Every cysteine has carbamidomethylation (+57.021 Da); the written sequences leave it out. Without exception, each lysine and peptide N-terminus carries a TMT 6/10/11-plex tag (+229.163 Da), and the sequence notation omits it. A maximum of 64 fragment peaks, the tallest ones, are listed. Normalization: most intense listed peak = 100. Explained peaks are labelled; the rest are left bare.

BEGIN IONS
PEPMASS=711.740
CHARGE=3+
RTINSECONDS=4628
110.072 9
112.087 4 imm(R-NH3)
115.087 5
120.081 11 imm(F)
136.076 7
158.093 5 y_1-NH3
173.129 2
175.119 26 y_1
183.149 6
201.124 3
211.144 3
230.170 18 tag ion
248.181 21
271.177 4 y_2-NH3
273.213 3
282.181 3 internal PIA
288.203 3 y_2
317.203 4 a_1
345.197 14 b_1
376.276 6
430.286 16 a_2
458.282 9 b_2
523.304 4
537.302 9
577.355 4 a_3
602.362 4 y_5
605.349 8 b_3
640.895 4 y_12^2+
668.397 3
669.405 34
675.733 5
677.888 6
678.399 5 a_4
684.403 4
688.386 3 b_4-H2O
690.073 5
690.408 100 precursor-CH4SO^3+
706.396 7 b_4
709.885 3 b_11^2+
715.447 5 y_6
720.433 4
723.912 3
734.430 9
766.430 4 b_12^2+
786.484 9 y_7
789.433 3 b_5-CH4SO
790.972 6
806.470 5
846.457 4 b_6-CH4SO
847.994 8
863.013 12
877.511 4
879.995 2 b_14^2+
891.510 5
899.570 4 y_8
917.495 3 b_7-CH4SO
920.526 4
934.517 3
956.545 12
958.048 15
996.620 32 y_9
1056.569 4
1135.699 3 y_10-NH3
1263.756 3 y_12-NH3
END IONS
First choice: DIFTM(+15.99)GARPIAILNSLR (99%)
PTMs: oxidation on M5; Matched intensity: 59%; Protein: Phosphoribosylformylglycinamidine synthase subunit PurL (purL, Q55041); Residues the ladder does not order: G6-R8, L13-N14

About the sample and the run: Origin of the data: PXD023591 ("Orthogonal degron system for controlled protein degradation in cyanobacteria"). The biological source of the sample is Synechococcus elongatus PCC 7942 = FACHB-805. Recorded for this sample: strain: PCC 7942; method: TMT labelling, nanoLC-MS/MS Q Exactive HF-X, HCD DDA; mixed conditions: uninduced, 2 h induced, 4 h induced degron system (3 replicates each). Peptides were produced with trypsin as the protease.